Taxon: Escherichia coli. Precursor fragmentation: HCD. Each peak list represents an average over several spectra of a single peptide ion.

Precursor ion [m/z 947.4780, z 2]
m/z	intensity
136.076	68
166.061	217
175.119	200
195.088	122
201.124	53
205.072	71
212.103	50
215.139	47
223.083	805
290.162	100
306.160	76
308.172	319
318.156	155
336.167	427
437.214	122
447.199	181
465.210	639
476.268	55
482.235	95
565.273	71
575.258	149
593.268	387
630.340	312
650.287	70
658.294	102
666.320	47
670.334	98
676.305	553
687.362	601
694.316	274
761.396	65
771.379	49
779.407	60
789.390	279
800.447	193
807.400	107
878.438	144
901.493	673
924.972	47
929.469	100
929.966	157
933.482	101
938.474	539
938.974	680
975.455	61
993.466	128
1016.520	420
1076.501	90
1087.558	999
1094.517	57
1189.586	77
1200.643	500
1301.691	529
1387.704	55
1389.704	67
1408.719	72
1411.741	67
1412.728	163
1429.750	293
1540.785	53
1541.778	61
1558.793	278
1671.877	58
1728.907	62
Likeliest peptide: [Formyl]-HGLEQTIADTLGPGGIMR [very high]
PTMs: formylation on the N-terminus
Elemental formula: C80H132N24O27S
Explained intensity: 92%
Bond coverage: 15 of 17
Taxon: Escherichia coli
Fragment assignments: 166.061: b1+, 175.119: y1+, 195.088: a2+, 205.072: b2-H2O+, 212.103: int(GPG), 215.139: int(TI), 223.083: b2+, 306.160: y2+, 308.172: a3+, 318.156: b3-H2O+, 336.167: b3+, 437.214: a4+, 447.199: b4-H2O+, 465.210: b4+, 476.268: y4+, 565.273: a5+, 575.258: b5-H2O+, 593.268: b5+, 630.340: y6+, 666.320: a6+, 670.334: y7-NH3+, 676.305: b6-H2O+, 687.362: y7+, 694.316: b6+, 771.379: y15-NH3++, 779.407: a7+, 789.390: b7-H2O+, 800.447: y8+, 807.400: b7+, 878.438: b8+, 901.493: y9+, 938.474: parent-H2O++, 938.974: parent-NH3++, 975.455: b9-H2O+, 993.466: b9+, 1016.520: y10+, 1076.501: b10-H2O+, 1087.558: y11+, 1094.517: b10+, 1189.586: b11-H2O+, 1200.643: y12+, 1301.691: y13+, 1411.741: y14-H2O+, 1412.728: y14-NH3+, 1429.750: y14+, 1540.785: y15-H2O+, 1541.778: y15-NH3+, 1558.793: y15+, 1671.877: y16+, 1728.907: y17+